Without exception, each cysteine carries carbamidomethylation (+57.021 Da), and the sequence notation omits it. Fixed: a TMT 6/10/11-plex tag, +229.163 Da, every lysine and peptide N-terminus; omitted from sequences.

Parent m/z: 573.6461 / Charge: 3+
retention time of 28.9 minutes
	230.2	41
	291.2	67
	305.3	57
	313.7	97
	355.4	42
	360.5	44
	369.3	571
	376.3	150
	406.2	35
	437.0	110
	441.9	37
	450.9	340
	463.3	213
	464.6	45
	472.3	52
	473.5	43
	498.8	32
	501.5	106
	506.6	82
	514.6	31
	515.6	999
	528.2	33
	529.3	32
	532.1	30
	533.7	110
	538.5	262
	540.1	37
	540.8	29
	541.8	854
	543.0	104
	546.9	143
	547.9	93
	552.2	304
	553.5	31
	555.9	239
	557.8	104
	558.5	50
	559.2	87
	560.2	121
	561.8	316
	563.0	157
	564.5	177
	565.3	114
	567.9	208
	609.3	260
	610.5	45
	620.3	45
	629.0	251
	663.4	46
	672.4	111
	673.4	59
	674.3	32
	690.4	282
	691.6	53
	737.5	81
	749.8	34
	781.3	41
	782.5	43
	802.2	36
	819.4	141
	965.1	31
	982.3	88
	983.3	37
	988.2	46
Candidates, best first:
#1 GQGHQYELNSK (confident)
Modified residues: only the fixed ones
Monoisotopic mass: 1717.9153 Da
Intensity explained: 50%
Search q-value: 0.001
From protein: E3 SUMO-protein ligase CBX4 (CBX4, O00257)
Residues: 115-125
Species: Homo sapiens
Neutral mass: 1717.916 Da
What each peak is:
b7^2	515.6
b5^2	369.3
b6^2	450.9
y4	690.4
b4	609.3
b9^2	629.0
y7^2	555.9
y2	463.3
prec-H2O^3	567.9
y1	376.3
y7-H2O^2	546.9
y5	819.4
y3-NH3	560.2
b10^2 or y4-H2O	672.4
b5	737.5
b4^2	305.3
y4 13C	691.6
b3	472.3

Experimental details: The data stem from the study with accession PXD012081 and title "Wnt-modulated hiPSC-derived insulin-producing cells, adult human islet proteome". Species sampled: Homo sapiens. The sample: run type: fraction series; material: hiPSC-derived pancreatic endocrine cells and adult pancreatic islets (mixed in TMT pool); extract: basic pH reversed-phase peptide fraction. Digestion protease: trypsin. Instrument: Orbitrap Fusion (fragmentation by CID). Fragments were measured at unit resolution, so match them within 0.5 m/z.